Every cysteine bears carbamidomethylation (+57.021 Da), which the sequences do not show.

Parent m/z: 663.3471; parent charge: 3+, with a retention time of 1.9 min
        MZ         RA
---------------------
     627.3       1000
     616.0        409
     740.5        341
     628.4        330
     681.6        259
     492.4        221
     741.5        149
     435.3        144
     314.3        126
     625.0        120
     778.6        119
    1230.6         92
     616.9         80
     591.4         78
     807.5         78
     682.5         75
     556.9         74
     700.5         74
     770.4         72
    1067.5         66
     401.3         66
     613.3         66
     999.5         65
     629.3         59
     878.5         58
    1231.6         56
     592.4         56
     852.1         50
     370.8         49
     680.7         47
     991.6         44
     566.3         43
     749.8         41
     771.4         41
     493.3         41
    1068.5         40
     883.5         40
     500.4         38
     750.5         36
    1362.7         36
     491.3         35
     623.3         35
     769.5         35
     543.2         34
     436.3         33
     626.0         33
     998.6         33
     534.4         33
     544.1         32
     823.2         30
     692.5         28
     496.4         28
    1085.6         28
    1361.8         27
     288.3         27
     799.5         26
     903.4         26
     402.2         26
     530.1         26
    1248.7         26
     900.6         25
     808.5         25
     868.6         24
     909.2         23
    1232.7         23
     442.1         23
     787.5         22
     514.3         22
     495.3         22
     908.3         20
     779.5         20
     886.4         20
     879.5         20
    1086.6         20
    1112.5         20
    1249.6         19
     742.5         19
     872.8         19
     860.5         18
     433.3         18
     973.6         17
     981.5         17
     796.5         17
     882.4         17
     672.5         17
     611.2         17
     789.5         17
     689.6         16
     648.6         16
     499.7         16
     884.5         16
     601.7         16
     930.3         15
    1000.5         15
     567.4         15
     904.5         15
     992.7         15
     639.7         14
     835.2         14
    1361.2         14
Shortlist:
  (+26)-ILELAGFLDSYIPEPER: tentative
  (+26)-IIELAGFLDSYIPEPER: tentative
I/L variants: identical fragment masses.
Assigned peaks, taking the likeliest candidate:
y5²⁺ 314.3
y3 401.3
b4 495.3
b5 566.3
b5+i 567.4
b11-H2O²⁺ 616.0
b6 623.3
b11²⁺ 625.0
y5 627.3
y5+i 628.4
b12²⁺ 681.6
y6 740.5
y6+i 741.5
b7 770.4
b7+i 771.4
y15²⁺ 868.6
b8 883.5
b8+i 884.5
y7 903.4
y7+i 904.5
b9 998.6
b10 1085.6
b10+i 1086.6
b11-H2O 1230.6
b11-H2O+i 1231.6
b11 1248.7
b11+i 1249.6
b12 1361.8

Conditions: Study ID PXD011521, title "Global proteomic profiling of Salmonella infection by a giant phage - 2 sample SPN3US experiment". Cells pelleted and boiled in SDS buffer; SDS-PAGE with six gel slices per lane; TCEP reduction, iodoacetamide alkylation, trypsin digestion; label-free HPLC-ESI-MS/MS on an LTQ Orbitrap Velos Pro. Proteins were subjected to digestion with trypsin. Mass spectrometer: LTQ Orbitrap Velos. The fragment scans are low resolution (about ±0.5 m/z).